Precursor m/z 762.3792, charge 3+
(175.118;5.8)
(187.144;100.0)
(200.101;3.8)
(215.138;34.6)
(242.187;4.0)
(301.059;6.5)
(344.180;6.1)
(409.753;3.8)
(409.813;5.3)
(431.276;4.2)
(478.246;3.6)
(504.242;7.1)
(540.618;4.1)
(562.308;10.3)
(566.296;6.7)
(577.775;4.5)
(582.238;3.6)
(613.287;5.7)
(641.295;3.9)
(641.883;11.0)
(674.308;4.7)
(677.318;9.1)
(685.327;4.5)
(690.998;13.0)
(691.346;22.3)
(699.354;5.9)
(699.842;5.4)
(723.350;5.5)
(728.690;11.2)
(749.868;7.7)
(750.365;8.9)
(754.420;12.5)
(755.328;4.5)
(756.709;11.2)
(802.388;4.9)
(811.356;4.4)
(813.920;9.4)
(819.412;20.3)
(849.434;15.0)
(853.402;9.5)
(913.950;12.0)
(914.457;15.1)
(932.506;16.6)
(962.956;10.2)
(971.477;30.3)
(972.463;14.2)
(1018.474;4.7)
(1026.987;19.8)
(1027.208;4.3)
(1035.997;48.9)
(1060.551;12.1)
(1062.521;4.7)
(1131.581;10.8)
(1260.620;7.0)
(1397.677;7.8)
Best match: TLEDEAKTHEAQIQEMRQK
How sure: confident
Not ruled out: none in contention
Chemical formula: C94H157N29O35S
Calculated monoisotopic mass: 2284.1118 Da
Error: +1.8 ppm
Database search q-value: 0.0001
Explained peaks: a2+ = 187.14 | int. AQ = 200.10 | b2+ = 215.14 | b3+ = 344.18 | y3+ = 431.28 | b9-H2O++ = 504.24 | y4+ = 562.31 | y9++ = 566.30 | b10++ = 577.78 | b11++ = 613.29 | b12++ = 677.32 | y17+++ = 691.00 | y5+ = 691.35 | y11++ = 699.35 | y18+++ = 728.69 | y12++ = 749.87 | y12++ iso1 = 750.37 | parent-NH3+++ = 756.71 | y6-NH3+ = 802.39 | y13++ = 813.92 | y6+ = 819.41 | y14++ = 849.43 | b15-H2O++ = 853.40 | y15++ = 913.95 | y15++ iso1 = 914.46 | y7+ = 932.51 | y16-NH3++ = 962.96 | y16++ = 971.48 | y17-H2O++ = 1026.99 | y17++ = 1036.00 | y8+ = 1060.55 | y9+ = 1131.58 | y10+ = 1260.62 | y11+ = 1397.68

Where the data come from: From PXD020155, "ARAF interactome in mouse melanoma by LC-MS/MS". The biological source of the sample is Mus musculus. The sample: strain: NRAS-mutated mouse melanoma cells; material: cultured melanoma cells; medium: HAM F-12 with 10% fetal bovine serum; extract: anti-ARAF immunoprecipitation, on-bead tryptic digest. Cleaved with trypsin. The instrument was Q Exactive HF-X, and the fragmentation method was HCD.